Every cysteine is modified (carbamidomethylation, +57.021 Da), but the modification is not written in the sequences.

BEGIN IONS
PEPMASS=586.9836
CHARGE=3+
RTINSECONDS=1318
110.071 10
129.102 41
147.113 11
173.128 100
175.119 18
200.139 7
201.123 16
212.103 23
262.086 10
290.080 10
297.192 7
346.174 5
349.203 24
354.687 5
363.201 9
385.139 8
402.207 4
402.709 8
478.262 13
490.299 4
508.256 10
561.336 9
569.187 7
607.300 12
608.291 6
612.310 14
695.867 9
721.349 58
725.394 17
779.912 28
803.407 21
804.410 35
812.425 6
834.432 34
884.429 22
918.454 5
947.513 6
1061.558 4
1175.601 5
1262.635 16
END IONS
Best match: SIPAKSNNIINETTTR
Confidence: secure
Mass error: +1.0 ppm
Explained intensity: 54%
Bonds covered: 11 of 15
Organism: Homo sapiens
Order taken from the database: S1-I2, P3-A4
Peak annotations: 173.128 [a2]; 721.349 [y6]; 834.432 [y7]; 779.912 [y14 2+]; 175.119 [y1]; 1262.635 [y11]; 201.123 [b2]; 612.310 [int(PAKSNN)]; 478.262 [y4]; 607.300 [y5]; 695.867 [y12 2+]; 200.139 [int(AK)]; 297.192 [int(PAK)]; 947.513 [y8]; 812.425 [b8]; 1175.601 [y10]; 1061.558 [y9]

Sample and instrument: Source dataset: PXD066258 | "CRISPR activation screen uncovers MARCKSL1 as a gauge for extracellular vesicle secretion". The biological source of the sample is Homo sapiens. The proteins were cleaved with trypsin. These are HCD spectra.